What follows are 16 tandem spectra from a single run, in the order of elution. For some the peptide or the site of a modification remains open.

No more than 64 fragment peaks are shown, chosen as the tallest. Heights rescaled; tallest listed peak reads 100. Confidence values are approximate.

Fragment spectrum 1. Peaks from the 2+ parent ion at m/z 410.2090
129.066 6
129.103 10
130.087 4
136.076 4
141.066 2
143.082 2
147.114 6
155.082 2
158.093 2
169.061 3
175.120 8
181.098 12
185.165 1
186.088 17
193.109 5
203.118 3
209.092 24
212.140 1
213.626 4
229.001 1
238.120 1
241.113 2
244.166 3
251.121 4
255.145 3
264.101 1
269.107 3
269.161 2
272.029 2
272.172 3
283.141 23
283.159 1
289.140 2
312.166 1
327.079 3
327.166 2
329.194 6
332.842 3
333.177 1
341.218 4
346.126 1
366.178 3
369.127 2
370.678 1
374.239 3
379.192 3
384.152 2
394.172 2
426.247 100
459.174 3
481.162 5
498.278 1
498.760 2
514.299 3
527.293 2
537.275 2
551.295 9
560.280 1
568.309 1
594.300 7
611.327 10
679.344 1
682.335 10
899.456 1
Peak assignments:
175.120  y1 +R
272.172  y2 +P
329.194  y3 +G
426.247  y4 +P
213.626  y4++
611.327  y6 +GQ
209.092  b2 +(-17.03)-QP
394.172  b4 +GQ
158.093  y1-NH3
255.145  y2-NH3
312.166  y3-NH3
537.275  y5-NH3
594.300  y6-NH3
181.098  a2
238.120  a3
366.178  a4
155.082  int PG
186.088  int GQ
283.141  int PGQ
Candidate: (-17.03)-QPGQPGPR
Reliability: high
Also possible: nothing close

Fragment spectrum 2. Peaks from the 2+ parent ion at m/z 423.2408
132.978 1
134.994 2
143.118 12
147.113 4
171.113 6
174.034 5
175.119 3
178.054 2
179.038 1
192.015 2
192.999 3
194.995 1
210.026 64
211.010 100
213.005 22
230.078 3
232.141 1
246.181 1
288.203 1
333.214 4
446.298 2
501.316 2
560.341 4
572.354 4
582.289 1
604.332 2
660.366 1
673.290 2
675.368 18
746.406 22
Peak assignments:
147.113  y1 +K
246.181  y2 +V
333.214  y3 +S
446.298  y4 +I
560.341  y5 +N
675.368  y6 +D
746.406  y7 +A
171.113  b2 +VA
582.289  b6-H2O
143.118  a2
Candidate: VADNISVK
Reliability: very high
Also possible: nothing close

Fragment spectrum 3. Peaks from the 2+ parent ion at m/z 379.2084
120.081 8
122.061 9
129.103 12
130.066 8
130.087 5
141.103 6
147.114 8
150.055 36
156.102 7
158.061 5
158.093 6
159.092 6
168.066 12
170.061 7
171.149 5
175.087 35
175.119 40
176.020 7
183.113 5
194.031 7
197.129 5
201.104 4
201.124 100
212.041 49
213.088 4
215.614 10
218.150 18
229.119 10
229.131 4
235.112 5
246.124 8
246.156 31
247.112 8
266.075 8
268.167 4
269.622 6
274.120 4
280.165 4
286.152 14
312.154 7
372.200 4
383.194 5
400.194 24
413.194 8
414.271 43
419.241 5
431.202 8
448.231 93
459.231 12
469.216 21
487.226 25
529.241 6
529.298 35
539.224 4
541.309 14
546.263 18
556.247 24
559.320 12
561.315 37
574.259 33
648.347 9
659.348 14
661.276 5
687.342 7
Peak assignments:
147.114  y1 +K
218.150  y2 +A
414.271  y4 +PV
529.298  y5 +D
229.119  b2 +DI
129.103  y1-H2O
130.087  y1-NH3
201.124  a2
268.167  int PVA
312.154  int DPV
383.194  int DPVA
Candidate: DIDPVAK
Reliability: high
Also possible: nothing close

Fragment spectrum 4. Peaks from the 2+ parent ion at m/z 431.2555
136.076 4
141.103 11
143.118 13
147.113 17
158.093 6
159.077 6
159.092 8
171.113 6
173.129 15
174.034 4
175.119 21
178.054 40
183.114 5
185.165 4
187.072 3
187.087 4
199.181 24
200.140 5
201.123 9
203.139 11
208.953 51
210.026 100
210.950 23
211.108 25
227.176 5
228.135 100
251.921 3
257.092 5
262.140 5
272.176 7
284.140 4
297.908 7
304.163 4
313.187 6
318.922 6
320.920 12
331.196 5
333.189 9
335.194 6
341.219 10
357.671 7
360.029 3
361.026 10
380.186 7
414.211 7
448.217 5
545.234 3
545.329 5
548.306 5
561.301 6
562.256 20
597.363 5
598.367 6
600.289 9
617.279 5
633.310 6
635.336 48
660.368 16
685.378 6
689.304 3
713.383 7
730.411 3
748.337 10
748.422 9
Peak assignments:
147.113  y1 +K
335.194  y3 +ST
548.306  y6 +GGV
635.336  y7 +S
748.422  y8 +L
227.176  b2 +LL
730.411  y8-H2O
199.181  a2
Candidate: LLSGGVSTK
Reliability: high
Also possible: nothing close

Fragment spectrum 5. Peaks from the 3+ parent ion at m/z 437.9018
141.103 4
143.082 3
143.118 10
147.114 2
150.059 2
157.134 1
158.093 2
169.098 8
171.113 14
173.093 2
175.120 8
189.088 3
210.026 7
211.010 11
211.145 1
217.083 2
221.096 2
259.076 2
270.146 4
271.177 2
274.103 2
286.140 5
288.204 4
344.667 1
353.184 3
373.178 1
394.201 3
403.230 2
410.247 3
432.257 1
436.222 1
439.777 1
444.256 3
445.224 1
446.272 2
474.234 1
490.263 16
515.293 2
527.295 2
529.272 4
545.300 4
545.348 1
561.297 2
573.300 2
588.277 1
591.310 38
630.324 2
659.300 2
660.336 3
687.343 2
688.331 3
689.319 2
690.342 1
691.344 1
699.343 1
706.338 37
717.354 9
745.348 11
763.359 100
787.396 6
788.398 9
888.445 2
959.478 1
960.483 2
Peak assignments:
147.114  y1 +K
432.257  y3 +ER
561.297  y4 +E
690.342  y5 +E
787.396  y6 +P
394.201  y6++
888.445  y7 +T
959.478  y8 +A
143.082  b2 +AA
Candidate: AALPATPEEERK
Reliability: high
Also possible: nothing close

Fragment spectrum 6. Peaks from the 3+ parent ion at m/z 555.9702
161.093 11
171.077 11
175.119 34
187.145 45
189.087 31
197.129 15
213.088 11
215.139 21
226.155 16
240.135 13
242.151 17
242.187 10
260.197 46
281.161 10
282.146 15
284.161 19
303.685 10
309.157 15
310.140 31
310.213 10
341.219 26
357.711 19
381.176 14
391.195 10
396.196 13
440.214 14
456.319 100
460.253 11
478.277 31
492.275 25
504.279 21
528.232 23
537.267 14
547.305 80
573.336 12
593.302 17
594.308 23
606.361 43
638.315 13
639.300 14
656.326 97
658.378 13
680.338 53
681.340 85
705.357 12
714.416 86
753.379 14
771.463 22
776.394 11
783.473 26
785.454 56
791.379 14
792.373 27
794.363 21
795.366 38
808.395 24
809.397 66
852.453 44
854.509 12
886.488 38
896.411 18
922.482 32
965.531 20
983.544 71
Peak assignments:
341.219  y3 +PPK
606.361  y6 +PPA
303.685  y6++
240.135  b3 +AAP
776.394  b9
Candidate: AAPAAAEPPAAAAPPAPPK
Reliability: low
Also possible: nothing close
Probable second peptide in the scan: KPDLSDPVLK/2 at m/z 556.32, with b2 226.155, y2 260.197, y4 456.319, b6 656.326, y6 658.378, b7 753.379, y7 771.463, b8 852.453, y8 886.488, b9 965.531, y9 983.544

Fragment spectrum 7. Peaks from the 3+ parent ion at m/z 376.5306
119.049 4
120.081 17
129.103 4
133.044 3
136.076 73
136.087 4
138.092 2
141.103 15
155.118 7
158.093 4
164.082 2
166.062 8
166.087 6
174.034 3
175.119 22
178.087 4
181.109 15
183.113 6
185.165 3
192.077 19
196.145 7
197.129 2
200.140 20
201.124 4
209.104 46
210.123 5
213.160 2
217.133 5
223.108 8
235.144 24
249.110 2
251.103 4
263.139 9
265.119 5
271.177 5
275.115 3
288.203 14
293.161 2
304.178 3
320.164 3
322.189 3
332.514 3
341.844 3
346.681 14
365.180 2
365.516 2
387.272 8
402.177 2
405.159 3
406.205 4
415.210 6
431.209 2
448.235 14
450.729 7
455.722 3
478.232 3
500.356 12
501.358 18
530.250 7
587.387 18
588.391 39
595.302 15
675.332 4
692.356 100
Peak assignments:
175.119  y1 +R
288.203  y2 +L
448.235  y3 +C(+57.02)
595.302  y4 +F
692.356  y5 +P
346.681  y5++
415.210  y6++ +H
450.729  y7++ +A
158.093  y1-NH3
431.209  y3-NH3
675.332  y5-NH3
210.123  b2-H2O
200.140  a2
271.177  a3
322.189  int IAH
405.159  int PFC(+57.02)
120.081  immonium F
133.044  immonium C(cam)
Candidate: NIAHPFC(+57.02)LR
Reliability: very high
Also possible: nothing close

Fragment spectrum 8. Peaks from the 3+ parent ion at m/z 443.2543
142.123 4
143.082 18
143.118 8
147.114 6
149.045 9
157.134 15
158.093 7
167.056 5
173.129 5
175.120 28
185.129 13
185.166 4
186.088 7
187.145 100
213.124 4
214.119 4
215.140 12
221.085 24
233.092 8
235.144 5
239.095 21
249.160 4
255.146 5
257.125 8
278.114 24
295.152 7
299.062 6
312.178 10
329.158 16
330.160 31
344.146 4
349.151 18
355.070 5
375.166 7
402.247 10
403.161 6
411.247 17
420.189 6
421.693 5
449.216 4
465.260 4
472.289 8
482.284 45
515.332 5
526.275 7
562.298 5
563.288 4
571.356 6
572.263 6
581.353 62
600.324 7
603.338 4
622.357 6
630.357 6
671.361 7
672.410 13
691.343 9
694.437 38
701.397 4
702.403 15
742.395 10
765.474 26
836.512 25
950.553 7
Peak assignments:
175.120  y1 +R
312.178  y2 +H
411.247  y3 +V
482.284  y4 +A
581.353  y5 +V
694.437  y6 +I
765.474  y7 +A
836.512  y8 +A
950.553  y9 +N
215.140  b2 +TL
563.288  b5 +YNA
158.093  y1-NH3
295.152  y2-NH3
465.260  y4-NH3
187.145  a2
143.082  int AA
157.134  int AI-CO
185.129  int AI
186.088  int NA
257.125  int NAA
278.114  int YN
349.151  int YNA
420.189  int YNAA
Candidate: TLYNAAIVAVHR
Reliability: very high
Also possible: nothing close

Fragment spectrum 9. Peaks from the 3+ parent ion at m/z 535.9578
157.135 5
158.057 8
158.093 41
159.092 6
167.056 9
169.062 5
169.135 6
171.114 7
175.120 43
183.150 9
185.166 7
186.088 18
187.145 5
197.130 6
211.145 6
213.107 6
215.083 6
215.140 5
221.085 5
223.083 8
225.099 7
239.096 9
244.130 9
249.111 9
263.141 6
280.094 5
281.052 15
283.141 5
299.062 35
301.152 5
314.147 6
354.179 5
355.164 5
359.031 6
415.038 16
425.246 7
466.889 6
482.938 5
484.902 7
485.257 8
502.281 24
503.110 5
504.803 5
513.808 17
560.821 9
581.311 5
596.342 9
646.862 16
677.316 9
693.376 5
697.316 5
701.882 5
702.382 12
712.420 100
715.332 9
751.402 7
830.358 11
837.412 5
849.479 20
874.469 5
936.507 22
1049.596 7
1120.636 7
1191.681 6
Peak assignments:
175.120  y1 +R
502.281  y4 +PVM
712.420  y6 +PL
849.479  y7 +H
425.246  y7++
936.507  y8 +S
1049.596  y9 +L
1120.636  y10 +A
560.821  y10++
1191.681  y11 +A
596.342  y11++
646.862  y12++ +T
186.088  b2 +NA
314.147  b3 +Q
485.257  y4-NH3
701.882  y13-H2O++
702.382  y13-NH3++
169.062  b2-NH3
158.093  a2
169.135  int PV-CO
183.150  int PL-CO
197.130  int PV
211.145  int PL
225.099  int SH
244.130  int TAA
283.141  int AQT-H2O
301.152  int AQT
Candidate: NAQTAALSHPLPVMR
Reliability: very high
Also possible: nothing close

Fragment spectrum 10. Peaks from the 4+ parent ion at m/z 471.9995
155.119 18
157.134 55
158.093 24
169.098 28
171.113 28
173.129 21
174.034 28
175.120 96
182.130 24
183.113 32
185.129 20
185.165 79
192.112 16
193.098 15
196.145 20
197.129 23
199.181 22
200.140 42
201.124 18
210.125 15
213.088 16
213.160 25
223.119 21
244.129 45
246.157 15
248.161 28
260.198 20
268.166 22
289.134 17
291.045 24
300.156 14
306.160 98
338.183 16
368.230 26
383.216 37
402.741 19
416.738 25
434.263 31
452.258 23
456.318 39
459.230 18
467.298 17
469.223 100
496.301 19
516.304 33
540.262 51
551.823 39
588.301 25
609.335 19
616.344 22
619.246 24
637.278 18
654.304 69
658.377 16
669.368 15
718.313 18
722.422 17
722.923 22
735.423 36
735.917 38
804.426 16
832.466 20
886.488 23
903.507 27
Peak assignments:
175.120  y1 +R
306.160  y2 +M
469.223  y3 +Y
540.262  y4 +A
654.304  y5 +N
200.140  b2 +KA
368.230  b4 +PA
467.298  b5 +V
402.741  b8++ +LSH
516.304  b10++ +LN
551.823  b11++ +A
616.344  b12++ +E
158.093  y1-NH3
289.134  y2-NH3
637.278  y5-NH3
182.130  b2-H2O
183.113  b2-NH3
268.166  int PAV
338.183  int LSH
Candidate: KAPAVLSHLNAENAYMR
Reliability: very high
Also possible: nothing close

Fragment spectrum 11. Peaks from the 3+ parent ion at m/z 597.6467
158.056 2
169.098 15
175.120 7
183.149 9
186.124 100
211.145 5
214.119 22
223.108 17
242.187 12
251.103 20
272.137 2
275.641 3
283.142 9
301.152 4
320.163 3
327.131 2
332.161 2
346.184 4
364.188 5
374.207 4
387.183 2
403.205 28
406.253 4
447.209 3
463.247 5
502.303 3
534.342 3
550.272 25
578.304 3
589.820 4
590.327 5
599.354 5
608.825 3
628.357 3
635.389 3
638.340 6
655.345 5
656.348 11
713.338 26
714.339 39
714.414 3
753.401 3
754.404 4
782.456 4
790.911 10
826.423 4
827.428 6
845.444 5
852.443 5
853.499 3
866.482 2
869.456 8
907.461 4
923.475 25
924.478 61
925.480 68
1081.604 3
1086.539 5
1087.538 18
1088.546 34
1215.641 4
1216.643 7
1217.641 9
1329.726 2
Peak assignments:
175.120  y1 +R
346.184  y3 +GN
403.205  y4 +G
550.272  y5 +F
275.641  y5++
713.338  y6 +Y
826.423  y7 +I
923.475  y8 +P
1086.539  y9 +Y
214.119  b2 +NV
301.152  b3 +S
272.137  y2-NH3
283.142  b3-H2O
186.124  a2
364.188  int SYL
374.207  int YPI
502.303  int LKYP
Candidate: NVSYLKYPIYFGGNR
Reliability: very high
Also possible: nothing close

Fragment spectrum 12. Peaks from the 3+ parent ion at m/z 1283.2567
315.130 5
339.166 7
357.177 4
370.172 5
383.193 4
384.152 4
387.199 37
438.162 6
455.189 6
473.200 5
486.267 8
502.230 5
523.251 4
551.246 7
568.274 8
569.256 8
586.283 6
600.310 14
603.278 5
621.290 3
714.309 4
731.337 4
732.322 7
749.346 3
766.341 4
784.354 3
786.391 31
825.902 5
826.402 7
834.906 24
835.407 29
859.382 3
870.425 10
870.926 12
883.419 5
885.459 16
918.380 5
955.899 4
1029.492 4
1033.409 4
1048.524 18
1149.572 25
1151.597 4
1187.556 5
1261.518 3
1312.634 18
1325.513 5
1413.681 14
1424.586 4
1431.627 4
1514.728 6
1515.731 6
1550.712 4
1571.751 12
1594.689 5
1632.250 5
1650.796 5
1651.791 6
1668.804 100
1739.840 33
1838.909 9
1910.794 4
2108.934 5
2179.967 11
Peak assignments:
387.199  y3 +PDR
486.267  y4 +V
600.310  y5 +N
786.391  y6 +W
885.459  y7 +V
1048.524  y8 +Y
1149.572  y9 +T
1312.634  y10 +Y
1413.681  y11 +T
1514.728  y12 +T
1571.751  y13 +G
1668.804  y14 +P
834.906  y14++
1739.840  y15 +A
870.425  y15++
1838.909  y16 +V
315.130  b3 +ANE
473.200  b5 +GT
586.283  b6 +L
749.346  b7 +Y
1910.794  b19
955.899  b19++
2108.934  b21 +VV
2179.967  b22 +A
370.172  y3-NH3
1650.796  y14-H2O
1651.791  y14-NH3
825.902  y14-H2O++
455.189  b5-H2O
568.274  b6-H2O
569.256  b6-NH3
731.337  b7-H2O
732.322  b7-NH3
1033.409  b10-NH3
357.177  int PGTT
621.290  int PGTTYT
826.402  y14-H2O++ M+1
835.407  y14++ M+1
870.926  y15++ M+1
1515.731  y12 M+1
Candidate: ANEGTLYEDGTSGADKADDVVAPGTTYTYVWNVPDR
Reliability: very high
Also possible: nothing close

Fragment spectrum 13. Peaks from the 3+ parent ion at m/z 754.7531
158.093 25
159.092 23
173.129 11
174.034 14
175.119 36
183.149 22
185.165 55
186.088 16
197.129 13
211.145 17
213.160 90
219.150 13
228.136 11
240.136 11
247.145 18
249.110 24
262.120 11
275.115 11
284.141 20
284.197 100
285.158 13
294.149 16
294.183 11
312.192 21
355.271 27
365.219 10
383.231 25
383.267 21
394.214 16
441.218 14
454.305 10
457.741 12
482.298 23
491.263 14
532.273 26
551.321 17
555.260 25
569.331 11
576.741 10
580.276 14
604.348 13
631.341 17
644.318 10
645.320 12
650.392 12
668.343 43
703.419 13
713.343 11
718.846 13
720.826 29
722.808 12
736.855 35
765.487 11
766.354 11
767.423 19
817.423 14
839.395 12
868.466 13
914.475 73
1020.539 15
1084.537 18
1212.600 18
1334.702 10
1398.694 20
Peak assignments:
294.149  y2 +M(+15.99)K
441.218  y3 +F
555.260  y4 +N
668.343  y5 +L
868.466  y7 +TV
1084.537  y9 +DT
1212.600  y10 +Q
1398.694  y12 +SV
213.160  b2 +VL
284.197  b3 +A
383.267  b4 +V
765.487  b8
491.263  y4-CH4SO
604.348  y5-CH4SO
703.419  y6-CH4SO
1020.539  y9-CH4SO
1334.702  y12-CH4SO
185.165  a2
355.271  a4
294.183  int PLT-H2O
312.192  int PLT
383.231  int PLTA
482.298  int PLTAV
569.331  int PLTAVS
Candidate: VLAVPLTAVSVQDTTVLNFM(+15.99)K
Reliability: very high
Also possible: nothing close

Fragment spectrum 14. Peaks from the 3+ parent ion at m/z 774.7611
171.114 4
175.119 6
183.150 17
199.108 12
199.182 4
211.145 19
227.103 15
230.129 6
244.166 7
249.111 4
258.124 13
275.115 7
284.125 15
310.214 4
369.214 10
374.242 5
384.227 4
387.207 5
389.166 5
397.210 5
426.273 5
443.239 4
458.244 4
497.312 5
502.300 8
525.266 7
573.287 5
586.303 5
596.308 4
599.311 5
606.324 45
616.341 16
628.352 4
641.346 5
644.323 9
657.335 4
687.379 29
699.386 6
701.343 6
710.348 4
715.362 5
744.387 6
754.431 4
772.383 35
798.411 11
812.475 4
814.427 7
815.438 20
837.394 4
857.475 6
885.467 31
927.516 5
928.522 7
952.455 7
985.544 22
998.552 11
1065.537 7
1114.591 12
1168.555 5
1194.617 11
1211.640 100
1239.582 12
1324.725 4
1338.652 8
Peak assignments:
374.242  y3 +NIK
502.300  y5 +GA
616.341  y6 +N
687.379  y7 +A
815.438  y8 +Q
928.522  y9 +L
985.544  y10 +G
1114.591  y11 +E
1211.640  y12 +P
606.324  y12++
1324.725  y13 +I
258.124  b2 +WA
389.166  b3 +M
573.287  b5 +LA
644.323  b6 +A
715.362  b7 +A
772.383  b8 +G
885.467  b9 +I
998.552  b10 +L
599.311  y6-NH3
798.411  y8-NH3
1194.617  y12-NH3
230.129  a2
744.387  a8
857.475  a9
171.114  int GI
183.150  int IP-CO
199.108  int PE-CO
211.145  int IP
227.103  int PE
284.125  int PEG
387.207  int AMLA
397.210  int IPEG
525.266  int PEGLQ
596.308  int PEGLQA
Candidate: WAMLAAAGILIPEGLQANGANIK
Reliability: very high
Also possible: nothing close

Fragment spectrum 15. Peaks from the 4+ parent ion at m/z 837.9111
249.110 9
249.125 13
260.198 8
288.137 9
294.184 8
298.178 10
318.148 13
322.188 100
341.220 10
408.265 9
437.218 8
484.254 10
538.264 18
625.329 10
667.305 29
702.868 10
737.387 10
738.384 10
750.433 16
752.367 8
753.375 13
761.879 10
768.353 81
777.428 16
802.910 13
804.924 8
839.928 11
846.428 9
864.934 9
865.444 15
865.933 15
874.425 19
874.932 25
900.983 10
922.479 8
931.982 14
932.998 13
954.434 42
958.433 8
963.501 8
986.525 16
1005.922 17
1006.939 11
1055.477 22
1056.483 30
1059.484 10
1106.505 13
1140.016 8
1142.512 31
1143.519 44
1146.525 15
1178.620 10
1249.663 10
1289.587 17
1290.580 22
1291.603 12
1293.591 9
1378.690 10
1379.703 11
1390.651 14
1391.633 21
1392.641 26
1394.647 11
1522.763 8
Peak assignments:
322.188  y2 +FR
437.218  y3 +D
538.264  y4 +T
667.305  y5 +E
768.353  y6 +T
954.434  y7 +W
1055.477  y8 +T
1142.512  y9 +S
1289.587  y10 +F
737.387  b15++
298.178  int PLS
1290.580  y10 M+1
Candidate: GPAPLSLALAHC(+57.02)DVAESGLVTFSTWTETDFR
Reliability: high
Also possible: nothing close

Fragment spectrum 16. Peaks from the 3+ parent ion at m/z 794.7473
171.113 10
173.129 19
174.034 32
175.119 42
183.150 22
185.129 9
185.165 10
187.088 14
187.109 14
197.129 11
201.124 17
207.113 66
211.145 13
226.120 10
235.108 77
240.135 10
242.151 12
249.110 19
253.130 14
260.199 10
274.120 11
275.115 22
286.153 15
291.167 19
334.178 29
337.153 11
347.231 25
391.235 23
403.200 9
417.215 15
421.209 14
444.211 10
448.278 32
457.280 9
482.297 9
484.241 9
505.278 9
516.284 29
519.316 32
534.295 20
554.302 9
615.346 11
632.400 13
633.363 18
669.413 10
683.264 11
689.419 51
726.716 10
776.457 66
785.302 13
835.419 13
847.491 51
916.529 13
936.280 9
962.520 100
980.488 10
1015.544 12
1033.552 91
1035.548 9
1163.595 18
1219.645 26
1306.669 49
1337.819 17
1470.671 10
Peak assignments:
260.199  y2 +LK
347.231  y3 +S
448.278  y4 +T
519.316  y5 +A
632.400  y6 +L
689.419  y7 +G
776.457  y8 +S
847.491  y9 +A
962.520  y10 +D
1033.552  y11 +A
1219.645  y12 +W
1306.669  y13 +S
235.108  b2 +AY
334.178  b3 +V
421.209  b4 +S
534.295  b5 +L
633.363  b6 +V
835.419  b8 +SD
1163.595  b11 +LQS
1015.544  y11-H2O
403.200  b4-H2O
516.284  b5-H2O
615.346  b6-H2O
207.113  a2
171.113  int GL
173.129  int SL-CO
185.129  int LA
187.109  int VS
201.124  int SL
242.151  int LQ
274.120  int SW
444.211  int SDLQ
Candidate: AYVSLVSDLQSWADASGLATSLK
Reliability: very high
Also possible: nothing close

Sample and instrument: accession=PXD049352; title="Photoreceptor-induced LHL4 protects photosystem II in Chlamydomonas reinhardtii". The sample was taken from Chlamydomonas reinhardtii. Mildly lysed cells crosslinked with DMTMM, thylakoids purified and separated by BN-PAGE; LHL4 bands excised, re-crosslinked, in-gel digested; 180 min LC gradient, Orbitrap Exploris 480, stepped HCD, charge 3-8. The protease here was trypsin. Source instrument: Orbitrap Exploris 480.